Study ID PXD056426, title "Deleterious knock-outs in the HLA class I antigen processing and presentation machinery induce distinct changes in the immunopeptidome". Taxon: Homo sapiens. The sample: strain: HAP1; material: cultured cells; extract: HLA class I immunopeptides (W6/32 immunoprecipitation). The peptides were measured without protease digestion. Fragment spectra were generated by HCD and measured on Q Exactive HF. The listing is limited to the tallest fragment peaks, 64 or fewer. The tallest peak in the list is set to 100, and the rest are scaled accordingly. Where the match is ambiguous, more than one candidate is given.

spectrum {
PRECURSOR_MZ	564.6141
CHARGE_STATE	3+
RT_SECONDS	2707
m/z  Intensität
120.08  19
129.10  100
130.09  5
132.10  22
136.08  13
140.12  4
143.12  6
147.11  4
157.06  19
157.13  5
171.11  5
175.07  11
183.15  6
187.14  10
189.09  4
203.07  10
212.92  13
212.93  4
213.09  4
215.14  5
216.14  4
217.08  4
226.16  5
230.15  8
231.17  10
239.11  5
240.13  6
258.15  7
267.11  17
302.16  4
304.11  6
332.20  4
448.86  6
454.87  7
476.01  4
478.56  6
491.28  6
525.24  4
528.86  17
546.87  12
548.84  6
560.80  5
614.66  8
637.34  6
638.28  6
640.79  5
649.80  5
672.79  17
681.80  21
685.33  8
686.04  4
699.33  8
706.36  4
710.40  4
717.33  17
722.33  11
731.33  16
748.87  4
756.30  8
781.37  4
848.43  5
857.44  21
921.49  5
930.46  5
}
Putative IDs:
  HEVQM[Oxidation]DHRPESVVL (0.99)
PTMs: oxidation on M5 | Molecular formula: C71H114N22O24S | Calculated mass: 1690.8097 Da | Intensity explained: 22% | Backbone bonds with an ion: 7 of 13 | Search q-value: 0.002 | Residues whose order the peaks leave open: H1-E2, V3-D6, H7-R8, P9-E10
Labelled peaks: 132.10: y(1) | 681.80: b(11)(2+) | 672.79: b(11)-H2O(2+) | 267.11: b(2) | 731.33: b(12)(2+) | 722.33: b(12)-H2O(2+) | 231.17: y(2) | 756.30: b(6) | 638.28: b(10)(2+) | 239.11: a(2) | 525.24: b(8)(2+)